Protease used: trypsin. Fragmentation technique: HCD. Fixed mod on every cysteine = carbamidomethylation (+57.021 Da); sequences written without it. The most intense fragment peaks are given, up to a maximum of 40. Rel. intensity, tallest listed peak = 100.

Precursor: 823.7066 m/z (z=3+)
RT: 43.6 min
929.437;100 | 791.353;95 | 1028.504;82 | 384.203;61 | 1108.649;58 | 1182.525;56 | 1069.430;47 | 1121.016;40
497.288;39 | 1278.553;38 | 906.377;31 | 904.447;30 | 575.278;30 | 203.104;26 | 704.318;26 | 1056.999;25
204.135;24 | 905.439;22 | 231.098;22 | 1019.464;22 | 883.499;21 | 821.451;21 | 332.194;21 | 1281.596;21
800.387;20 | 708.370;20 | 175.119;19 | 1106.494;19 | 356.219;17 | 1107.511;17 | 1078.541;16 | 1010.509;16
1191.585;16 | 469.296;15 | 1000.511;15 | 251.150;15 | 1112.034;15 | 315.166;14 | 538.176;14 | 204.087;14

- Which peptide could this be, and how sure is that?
  FVHISTDEVYGDSDLSENEQGK
Reliability: 0.99

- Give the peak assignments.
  {"y2": 204.135, "y3": 332.194, "y5": 575.278, "y6": 704.318, "y7": 791.353, "y8": 904.447, "y9": 1019.464, "y10": 1106.494, "y12": 1278.553, "b3": 384.203, "b4": 497.288, "b7": 800.387, "b8": 929.437, "b9": 1028.504, "y3-NH3": 315.166, "a4": 469.296, "a9": 1000.511, "int. HI": 251.150}

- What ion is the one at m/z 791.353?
  The m/z 791.353 peak is y7, meaning the last 7 residues (SENEQGK), charge 1+.

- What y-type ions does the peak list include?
  y2, y3, y5, y6, y7, y8, y9, y10 and y12.

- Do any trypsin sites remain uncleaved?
  No.

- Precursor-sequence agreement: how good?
  Expected m/z 823.7066; deviation 0.0 ppm.